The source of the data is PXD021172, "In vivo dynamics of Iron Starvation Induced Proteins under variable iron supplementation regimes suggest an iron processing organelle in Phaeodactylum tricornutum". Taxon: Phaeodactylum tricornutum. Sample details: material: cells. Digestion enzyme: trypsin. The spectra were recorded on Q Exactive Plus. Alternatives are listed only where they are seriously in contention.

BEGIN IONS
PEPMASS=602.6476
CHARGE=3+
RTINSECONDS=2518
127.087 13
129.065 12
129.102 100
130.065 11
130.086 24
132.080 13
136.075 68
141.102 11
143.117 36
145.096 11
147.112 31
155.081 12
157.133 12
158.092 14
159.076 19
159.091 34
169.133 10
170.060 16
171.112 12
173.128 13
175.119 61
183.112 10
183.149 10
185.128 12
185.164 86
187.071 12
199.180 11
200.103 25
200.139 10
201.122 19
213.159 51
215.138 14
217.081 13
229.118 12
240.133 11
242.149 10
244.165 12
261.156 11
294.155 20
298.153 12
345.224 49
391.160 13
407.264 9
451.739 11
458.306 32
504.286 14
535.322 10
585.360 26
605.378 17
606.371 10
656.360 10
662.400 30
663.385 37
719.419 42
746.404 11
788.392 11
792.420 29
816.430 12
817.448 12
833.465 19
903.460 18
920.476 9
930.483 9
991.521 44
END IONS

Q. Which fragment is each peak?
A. 158.092 b_2(2+), 159.091 immonium W, 175.119 y_1, 298.153 b_2-NH3, 345.224 y_3, 458.306 y_4, 605.378 y_5, 662.400 y_6, 719.419 y_7, 788.392 b_7, 816.430 y_8-NH3, 833.465 y_8, 903.460 precursor(2+), 930.483 y_9-NH3

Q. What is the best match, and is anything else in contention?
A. WKGTVTDANNGGFIGIR
Estimated confidence: secure
Next best: n/a

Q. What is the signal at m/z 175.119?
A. The signal at m/z 175.119 corresponds to y_1, namely the last residue (R), charge 1+.

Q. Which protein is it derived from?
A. NADH:ubiquinone oxidoreductase intermediate-associated protein 30 domain-containing protein (PHATRDRAFT_49580, B7GB40), residues 114 to 130.

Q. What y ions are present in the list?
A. y1, y3, y4, y5, y6, y7 and y8.

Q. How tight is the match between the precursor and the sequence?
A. The calculated m/z is 602.6480, so the error is -0.6 ppm.